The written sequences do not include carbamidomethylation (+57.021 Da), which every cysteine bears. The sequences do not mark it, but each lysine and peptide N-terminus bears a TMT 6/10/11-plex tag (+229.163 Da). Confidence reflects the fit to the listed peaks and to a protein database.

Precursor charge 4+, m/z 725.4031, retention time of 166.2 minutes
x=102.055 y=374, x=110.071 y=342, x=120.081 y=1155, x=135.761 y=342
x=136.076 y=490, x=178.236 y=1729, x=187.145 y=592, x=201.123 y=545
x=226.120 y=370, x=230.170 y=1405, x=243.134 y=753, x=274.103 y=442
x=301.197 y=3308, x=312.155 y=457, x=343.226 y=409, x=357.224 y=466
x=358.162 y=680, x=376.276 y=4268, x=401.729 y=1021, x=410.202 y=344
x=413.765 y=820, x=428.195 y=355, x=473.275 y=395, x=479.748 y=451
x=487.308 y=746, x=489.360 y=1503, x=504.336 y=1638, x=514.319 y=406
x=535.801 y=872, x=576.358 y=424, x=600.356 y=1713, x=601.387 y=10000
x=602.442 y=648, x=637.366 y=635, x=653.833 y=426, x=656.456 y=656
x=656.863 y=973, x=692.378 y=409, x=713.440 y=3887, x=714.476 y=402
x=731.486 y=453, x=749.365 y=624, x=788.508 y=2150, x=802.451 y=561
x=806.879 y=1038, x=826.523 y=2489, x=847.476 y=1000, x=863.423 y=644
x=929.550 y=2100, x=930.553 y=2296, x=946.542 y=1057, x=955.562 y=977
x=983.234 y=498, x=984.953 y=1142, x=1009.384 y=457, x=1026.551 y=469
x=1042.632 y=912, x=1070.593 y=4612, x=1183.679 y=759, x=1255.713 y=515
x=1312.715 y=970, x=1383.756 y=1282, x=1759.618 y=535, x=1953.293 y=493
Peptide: IQEIIEDLEAQVTIECAIPQK
Match confidence: high
Modified residues: only the fixed ones; Elemental formula: C122[13C]8H218N28[15N]2O41S; Intensity explained: 56%; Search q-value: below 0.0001; Measured neutral mass: 2897.583 Da
Assigned peaks: 102.055 = imm. E | 201.123 = int. VT | 226.120 = int. PQ | 230.170 = intact tag | 243.134 = int. EI | 301.197 = y3++ | 358.162 = int. IED | 376.276 = y1 | 473.275 = y6++ | 487.308 = y2-NH3 | 504.336 = y2 | 600.356 = b3 | 601.387 = y3 | 713.440 = b4 | 714.476 = y4 | 826.523 = b5 | 955.562 = b6 | 1070.593 = b7 | 1183.679 = b8 | 1312.715 = b9 | 1383.756 = b10
Looks chimeric with: ILSISADIETIGEILK [z=3] - 489.360 = y2 | 602.442 = y3 | 656.456 = b4 | 731.486 = y4 | 788.508 = y5 | 929.550 = b7 | 1042.632 = b8

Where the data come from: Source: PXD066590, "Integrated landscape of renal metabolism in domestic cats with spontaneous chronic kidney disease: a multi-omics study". The sample was prepared from Felis catus. Recorded for this sample: material: kidney medulla. Protease for the digest: trypsin. Spectra from Orbitrap Fusion Lumos.